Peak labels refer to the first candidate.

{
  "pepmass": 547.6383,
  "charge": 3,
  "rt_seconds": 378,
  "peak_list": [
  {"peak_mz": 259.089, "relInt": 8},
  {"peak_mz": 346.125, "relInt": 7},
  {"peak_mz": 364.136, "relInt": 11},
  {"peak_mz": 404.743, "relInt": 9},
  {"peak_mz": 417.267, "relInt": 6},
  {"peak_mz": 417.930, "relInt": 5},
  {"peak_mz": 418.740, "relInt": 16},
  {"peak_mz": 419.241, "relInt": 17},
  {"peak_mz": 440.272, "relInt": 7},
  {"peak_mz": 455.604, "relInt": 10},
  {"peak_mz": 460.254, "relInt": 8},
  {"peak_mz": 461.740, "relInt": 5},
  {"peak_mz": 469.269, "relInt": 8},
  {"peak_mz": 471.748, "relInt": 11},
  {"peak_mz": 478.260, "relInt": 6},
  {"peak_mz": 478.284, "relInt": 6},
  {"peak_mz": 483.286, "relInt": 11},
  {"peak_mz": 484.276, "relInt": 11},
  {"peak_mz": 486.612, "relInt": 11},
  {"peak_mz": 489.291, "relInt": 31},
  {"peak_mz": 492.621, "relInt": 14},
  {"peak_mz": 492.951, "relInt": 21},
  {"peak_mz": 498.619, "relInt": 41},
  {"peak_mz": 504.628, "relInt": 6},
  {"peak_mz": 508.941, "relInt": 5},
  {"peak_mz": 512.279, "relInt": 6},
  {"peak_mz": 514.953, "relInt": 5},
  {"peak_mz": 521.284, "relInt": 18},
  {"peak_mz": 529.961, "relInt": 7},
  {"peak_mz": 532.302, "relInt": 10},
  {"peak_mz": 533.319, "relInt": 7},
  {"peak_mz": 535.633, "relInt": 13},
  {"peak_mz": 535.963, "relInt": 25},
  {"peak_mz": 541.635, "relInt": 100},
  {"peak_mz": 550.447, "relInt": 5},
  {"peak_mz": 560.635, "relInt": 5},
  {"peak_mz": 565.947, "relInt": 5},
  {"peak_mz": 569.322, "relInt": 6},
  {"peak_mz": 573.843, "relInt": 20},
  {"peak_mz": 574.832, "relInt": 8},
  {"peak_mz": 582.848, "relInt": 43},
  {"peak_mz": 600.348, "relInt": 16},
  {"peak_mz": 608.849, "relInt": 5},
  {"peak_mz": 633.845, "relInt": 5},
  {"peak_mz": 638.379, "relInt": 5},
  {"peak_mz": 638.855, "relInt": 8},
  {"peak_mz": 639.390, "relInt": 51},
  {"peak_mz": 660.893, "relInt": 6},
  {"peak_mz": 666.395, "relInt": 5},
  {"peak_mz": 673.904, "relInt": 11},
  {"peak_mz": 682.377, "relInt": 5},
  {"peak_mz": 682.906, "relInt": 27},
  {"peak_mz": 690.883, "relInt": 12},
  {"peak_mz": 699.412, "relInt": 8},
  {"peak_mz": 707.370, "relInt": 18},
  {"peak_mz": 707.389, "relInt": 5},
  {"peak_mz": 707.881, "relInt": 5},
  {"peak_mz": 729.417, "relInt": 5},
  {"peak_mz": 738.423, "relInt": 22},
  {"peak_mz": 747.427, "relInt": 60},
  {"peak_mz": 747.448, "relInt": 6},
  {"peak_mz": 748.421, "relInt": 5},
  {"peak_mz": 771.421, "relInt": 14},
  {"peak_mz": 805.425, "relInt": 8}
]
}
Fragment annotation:
364.136 y3 +SEE
805.425 y7
471.748 y8(2+) +H
521.284 y9(2+) +V
707.370 y12(2+) +SRE
771.421 y13(2+) +K
600.348 b5
699.412 b6 +V
418.740 b7(2+) +H
469.269 b8(2+) +T
533.319 b9(2+) +K
582.848 b10(2+) +V
639.390 b11(2+) +I
682.906 b12(2+) +S
747.427 b13(2+) +E
346.125 y3-H2O
512.279 y9-H2O(2+)
573.843 b10-H2O(2+)
673.904 b12-H2O(2+)
738.423 b13-H2O(2+)
541.635 precursor-H2O(3+)
419.241 b7(2+) M+1
Interpretation: VKSREVHTKVISEE [0.99]
Mods: none
Elemental formula: C70H121N21O24
Matched intensity: 56%
Cleavages seen: 11 of 13
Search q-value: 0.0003
Observed mass: 1639.893 Da

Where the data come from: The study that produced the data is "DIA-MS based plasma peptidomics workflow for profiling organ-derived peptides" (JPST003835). Sample origin: Mus musculus. Sample details: material: muscle; extract: endogenous peptide extract. No protease digestion was performed before the peptides were measured. The spectra were recorded on timsTOF HT.